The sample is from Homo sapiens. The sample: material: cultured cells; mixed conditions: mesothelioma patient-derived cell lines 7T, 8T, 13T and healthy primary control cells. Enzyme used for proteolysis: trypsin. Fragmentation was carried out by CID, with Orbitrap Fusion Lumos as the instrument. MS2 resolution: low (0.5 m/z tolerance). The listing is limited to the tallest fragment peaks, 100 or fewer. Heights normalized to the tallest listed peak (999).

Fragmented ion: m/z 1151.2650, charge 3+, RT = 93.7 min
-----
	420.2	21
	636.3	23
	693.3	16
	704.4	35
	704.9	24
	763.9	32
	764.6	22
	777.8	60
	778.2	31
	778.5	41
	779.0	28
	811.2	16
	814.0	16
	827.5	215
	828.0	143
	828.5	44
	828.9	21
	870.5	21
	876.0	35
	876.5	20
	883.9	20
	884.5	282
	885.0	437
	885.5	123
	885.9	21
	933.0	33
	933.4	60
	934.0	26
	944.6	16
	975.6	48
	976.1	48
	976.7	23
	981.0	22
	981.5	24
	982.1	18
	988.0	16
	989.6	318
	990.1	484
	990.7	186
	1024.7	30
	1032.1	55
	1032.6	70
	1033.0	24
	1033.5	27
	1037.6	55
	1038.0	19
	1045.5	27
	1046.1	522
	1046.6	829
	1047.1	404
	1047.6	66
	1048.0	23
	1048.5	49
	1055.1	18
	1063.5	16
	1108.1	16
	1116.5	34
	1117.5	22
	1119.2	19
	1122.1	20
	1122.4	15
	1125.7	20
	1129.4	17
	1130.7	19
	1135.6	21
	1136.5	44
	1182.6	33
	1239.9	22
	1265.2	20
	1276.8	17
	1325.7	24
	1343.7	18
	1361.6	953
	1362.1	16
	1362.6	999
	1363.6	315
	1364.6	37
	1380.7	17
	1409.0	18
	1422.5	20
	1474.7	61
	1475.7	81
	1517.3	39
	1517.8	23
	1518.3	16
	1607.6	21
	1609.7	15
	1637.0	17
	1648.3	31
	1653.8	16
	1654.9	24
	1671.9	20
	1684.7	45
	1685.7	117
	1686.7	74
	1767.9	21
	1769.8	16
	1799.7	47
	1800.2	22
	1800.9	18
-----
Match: [+304.2071]-DSENK[+304.2071]GPAFVNPLIPESPEEEELFR
Posterior probability: 99%
Modified residues: a TMTpro tag on the N-terminus and a TMTpro tag on K5; Elemental formula: C142[13C]14H241N33[15N]4O50; Error: -2.1 ppm; Matched intensity: 33%; Protein's organism: Homo sapiens; Order not fixed by the main ion series: S2-E3, N4-K5, G6-A8, F9-V10, P15-R25
Peak labels:
  420.2 b1
  636.3 b3
  704.4 b8^2
  827.5 b10^2
  884.5 b11^2
  933.0 b12^2
  989.6 b13^2
  1046.6 b14^2
  1182.6 b5
  1361.6 y11
  1474.7 y12
  1684.7 y14
  1767.9 b11